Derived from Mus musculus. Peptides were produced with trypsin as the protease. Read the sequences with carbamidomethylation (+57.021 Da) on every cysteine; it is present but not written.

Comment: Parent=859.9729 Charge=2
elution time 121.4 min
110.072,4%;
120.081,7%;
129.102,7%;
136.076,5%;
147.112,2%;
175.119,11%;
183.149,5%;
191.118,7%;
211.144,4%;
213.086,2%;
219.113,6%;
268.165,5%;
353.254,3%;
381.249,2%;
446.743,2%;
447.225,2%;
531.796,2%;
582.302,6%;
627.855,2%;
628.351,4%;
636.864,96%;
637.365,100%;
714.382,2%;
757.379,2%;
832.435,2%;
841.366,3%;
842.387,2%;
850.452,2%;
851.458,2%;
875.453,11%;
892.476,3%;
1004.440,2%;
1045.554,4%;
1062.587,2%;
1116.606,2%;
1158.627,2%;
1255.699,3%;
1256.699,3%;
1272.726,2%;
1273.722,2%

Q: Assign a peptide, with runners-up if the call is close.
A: AFIDPLGLPGRPFYR
Confidence: 99%

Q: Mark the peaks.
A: 120.08 (imm(F)) | 136.08 (imm(Y)) | 175.12 (y1) | 183.15 (PL-CO internal) | 191.12 (a2) | 211.14 (PL internal) | 213.09 (DP internal) | 219.11 (b2) | 268.17 (PLG internal) | 381.25 (PLGL internal) | 446.74 (y7++) | 447.23 (b4) | 531.80 (y9++) | 582.30 (y4) | 628.35 (y11-NH3++) | 636.86 (y11++) | 637.37 (y11++ 13C) | 714.38 (b7) | 851.46 (prec-NH3++) | 875.45 (y7-NH3) | 892.48 (y7) | 1045.55 (y9-NH3) | 1062.59 (y9) | 1255.70 (y11-NH3) | 1256.70 (y11-NH3 13C) | 1272.73 (y11) | 1273.72 (y11 13C)

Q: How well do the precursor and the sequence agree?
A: The error is +0.5 ppm, given a calculated m/z of 859.9725.

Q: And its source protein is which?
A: Glutamate carboxypeptidase 2 (Folh1, O35409), residues 676 to 690.

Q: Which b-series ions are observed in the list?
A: b2, b4 and b7.